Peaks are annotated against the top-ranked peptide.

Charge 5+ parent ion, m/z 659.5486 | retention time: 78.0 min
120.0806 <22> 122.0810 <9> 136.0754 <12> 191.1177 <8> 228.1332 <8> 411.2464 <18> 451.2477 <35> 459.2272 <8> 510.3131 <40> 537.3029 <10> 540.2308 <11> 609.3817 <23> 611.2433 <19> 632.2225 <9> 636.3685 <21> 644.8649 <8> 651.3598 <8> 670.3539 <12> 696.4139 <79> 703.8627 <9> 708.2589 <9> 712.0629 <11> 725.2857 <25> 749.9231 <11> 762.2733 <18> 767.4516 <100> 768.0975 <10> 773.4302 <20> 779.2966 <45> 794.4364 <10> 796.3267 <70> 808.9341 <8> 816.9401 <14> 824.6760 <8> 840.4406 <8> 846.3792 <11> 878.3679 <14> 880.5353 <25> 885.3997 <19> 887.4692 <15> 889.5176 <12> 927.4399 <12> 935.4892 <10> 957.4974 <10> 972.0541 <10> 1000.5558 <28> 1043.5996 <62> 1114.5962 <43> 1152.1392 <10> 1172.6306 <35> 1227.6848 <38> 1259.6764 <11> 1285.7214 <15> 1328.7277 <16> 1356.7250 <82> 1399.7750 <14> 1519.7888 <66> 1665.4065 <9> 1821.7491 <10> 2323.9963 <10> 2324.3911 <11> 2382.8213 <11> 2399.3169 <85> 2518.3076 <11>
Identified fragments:
y(3) +HVR	411.25
y(4) +V	510.31
y(5) +V	609.38
y(6) +S	696.41
y(7) +A	767.45
y(8) +L	880.54
y(9) +Y	1043.60
y(10) +E	1172.63
y(11) +L	1285.72
y(12) +N	1399.78
y(13)++ +V	749.92
y(19)+++	712.06
y(21)+++ +PA	768.10
y(22) +P	2399.32
b(5)	611.24
b(6) +N	725.29
b(7) +A	796.33
b(6)-NH3	708.26
b(7)-NH3	779.30
b(8)-NH3	878.37
a(2)	191.12
internal QV	228.13
internal PPATGI	537.30
F immonium	120.08
Y immonium	136.08
Best candidate: AFDNYNAVPPATGIVHQVNLEYLASVVHVR
Probability: 99%
Runners-up: none close
PTMs: none; Theoretical neutral mass: 3292.6993 Da; Mass error: +2.2 ppm; Matched intensity: 53%; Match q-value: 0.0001; From protein: Aconitate hydratase A (acnA, P63433); Position in protein: 166-195; Organism: Staphylococcus aureus; Observed mass: 3292.707 Da

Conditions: Source organism: Staphylococcus aureus. Conditions of this sample: extract: insoluble protein fraction, trypsin digest. The digestion used trypsin. Which instrument? Q Exactive.